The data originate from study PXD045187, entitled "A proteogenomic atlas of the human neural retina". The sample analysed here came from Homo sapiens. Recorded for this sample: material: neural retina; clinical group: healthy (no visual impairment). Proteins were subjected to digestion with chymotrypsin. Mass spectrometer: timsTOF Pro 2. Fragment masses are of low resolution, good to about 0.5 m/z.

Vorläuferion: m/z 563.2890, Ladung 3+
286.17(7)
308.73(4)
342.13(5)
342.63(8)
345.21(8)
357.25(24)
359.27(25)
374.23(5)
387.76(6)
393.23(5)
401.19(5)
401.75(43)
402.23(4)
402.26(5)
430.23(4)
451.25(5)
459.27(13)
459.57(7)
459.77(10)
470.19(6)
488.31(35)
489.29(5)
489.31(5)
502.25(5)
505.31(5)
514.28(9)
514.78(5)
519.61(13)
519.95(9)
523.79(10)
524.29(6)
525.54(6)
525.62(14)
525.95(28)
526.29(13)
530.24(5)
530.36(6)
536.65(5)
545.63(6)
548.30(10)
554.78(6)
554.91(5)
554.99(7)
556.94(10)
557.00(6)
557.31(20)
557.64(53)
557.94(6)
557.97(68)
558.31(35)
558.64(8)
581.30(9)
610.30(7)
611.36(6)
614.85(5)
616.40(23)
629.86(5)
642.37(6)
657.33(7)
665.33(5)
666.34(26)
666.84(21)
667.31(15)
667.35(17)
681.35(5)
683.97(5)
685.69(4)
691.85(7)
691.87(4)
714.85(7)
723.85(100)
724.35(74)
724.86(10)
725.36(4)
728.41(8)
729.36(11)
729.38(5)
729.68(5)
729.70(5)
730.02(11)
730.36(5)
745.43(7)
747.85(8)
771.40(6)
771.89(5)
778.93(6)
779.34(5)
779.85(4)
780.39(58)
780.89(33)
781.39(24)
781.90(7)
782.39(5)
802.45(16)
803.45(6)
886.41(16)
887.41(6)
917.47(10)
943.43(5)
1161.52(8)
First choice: KLDGLDEDGEKEARL
Estimated confidence: 99%
Alternatives: n/a
Mods: none
Matched intensity: 42%
Bond coverage: 12 of 14
From protein: Alpha-2-macroglobulin receptor-associated protein (LRPAP1, P30533)
Protein positions: 97-111
Matched peaks:
359.27,y3
488.31,y4
616.40,y5
745.43,y6
802.45,y7
401.75,y7++
917.47,y8
459.27,y8++
523.79,y9++
1161.52,y10
581.30,y10++
666.34,y12++
723.85,y13++
780.39,y14++
357.25,b3
642.37,b6
771.40,b7
886.41,b8
943.43,b9
665.33,b12++
778.93,b14++
519.61,b14+++
728.41,y6-NH3
557.64,p-H2O+++
489.29,y4 isotope
803.45,y7 isotope
887.41,b8 isotope